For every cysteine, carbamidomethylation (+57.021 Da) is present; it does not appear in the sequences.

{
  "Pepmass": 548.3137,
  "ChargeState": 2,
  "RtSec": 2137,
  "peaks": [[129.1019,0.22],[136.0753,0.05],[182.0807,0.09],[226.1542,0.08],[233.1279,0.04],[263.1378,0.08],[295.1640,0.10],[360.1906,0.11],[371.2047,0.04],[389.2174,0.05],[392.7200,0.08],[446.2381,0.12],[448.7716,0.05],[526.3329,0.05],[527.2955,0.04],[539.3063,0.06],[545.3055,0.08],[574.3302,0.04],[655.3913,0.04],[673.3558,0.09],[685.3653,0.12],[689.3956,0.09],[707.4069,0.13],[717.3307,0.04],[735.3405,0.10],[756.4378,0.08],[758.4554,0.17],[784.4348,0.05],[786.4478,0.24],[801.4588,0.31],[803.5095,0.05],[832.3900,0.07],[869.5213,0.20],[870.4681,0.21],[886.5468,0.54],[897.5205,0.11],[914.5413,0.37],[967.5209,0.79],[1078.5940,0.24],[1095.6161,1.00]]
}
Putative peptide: KPYGKVQIY
Reliability: 99%
Chemical formula: C53H82N12O13
Theoretical neutral mass: 1094.6124 Da
Precursor error: +0.4 ppm
Bonds covered: 7 of 8
Precursor neutral mass: 1094.613 Da
Marked peaks: {"imm Y": 136.0753, "y1": 182.0807, "b2": 226.1542, "y2": 295.1640, "b3-H2O": 371.2047, "b3": 389.2174, "b7-NH3²⁺": 392.7200, "b4": 446.2381, "b8-H2O²⁺": 448.7716, "parent-H2O²⁺": 539.3063, "int. PYGKV": 545.3055, "b5": 574.3302, "b6-H2O": 655.3913, "y6": 707.4069, "b7-NH3": 784.4348, "b7": 801.4588, "y7": 870.4681, "a8": 886.5468, "b8-NH3": 897.5205, "b8": 914.5413, "y8": 967.5209, "parent": 1095.6161}

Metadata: Sample conditions: organism: Homo sapiens infected with Mycobacterium bovis BCG; strain: THP-1; material: macrophage-like cells (PMA-differentiated); treatment: infection with BCG-GFP; extract: HLA class I-bound peptides (W6/32 immunoprecipitation); fraction: pooled odd HPLC fractions. A protease was not used on the sample before the peptides were measured. The instrument was Orbitrap Fusion Lumos.